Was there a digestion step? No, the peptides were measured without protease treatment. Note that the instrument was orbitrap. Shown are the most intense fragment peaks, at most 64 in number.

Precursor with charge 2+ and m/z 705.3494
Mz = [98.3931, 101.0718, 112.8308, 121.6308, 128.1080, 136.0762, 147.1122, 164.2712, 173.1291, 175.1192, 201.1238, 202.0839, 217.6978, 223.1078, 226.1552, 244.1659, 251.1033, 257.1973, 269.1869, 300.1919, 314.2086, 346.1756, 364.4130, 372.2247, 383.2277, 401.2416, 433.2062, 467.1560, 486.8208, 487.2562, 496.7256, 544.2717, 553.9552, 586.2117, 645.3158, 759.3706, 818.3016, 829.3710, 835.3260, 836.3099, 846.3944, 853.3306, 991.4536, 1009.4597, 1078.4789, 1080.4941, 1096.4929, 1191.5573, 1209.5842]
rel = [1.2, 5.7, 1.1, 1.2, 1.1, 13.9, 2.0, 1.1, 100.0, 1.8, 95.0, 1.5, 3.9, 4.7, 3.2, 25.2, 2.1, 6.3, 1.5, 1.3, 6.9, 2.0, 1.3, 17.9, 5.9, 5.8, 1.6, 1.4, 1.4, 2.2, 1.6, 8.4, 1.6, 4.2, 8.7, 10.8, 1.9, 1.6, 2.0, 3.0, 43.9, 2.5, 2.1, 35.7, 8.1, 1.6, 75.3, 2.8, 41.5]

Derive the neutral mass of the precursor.
Neutral mass = 2 × (m/z − 1.00728) = 1408.684 Da.

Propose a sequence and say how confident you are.
TVISYSNTGDGAPK (99%)

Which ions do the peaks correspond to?
136.0762 (imm(Y)); 147.1122 (y1+); 173.1291 (a2+); 201.1238 (b2+); 202.0839 (int(SN)); 223.1078 (int(SY-CO)); 226.1552 (y2-H2O+); 244.1659 (y2+); 251.1033 (int(SY)); 300.1919 (int(VIS)); 314.2086 (b3+); 372.2247 (y4+); 383.2277 (b4-H2O+); 401.2416 (b4+); 487.2562 (y5+); 496.7256 (y10-NH3++); 544.2717 (y6+); 645.3158 (y7+); 759.3706 (y8+); 829.3710 (y9-NH3+); 846.3944 (y9+); 991.4536 (y10-H2O+); 1009.4597 (y10+); 1078.4789 (b11-NH3+); 1096.4929 (y11+); 1191.5573 (y12-H2O+); 1209.5842 (y12+)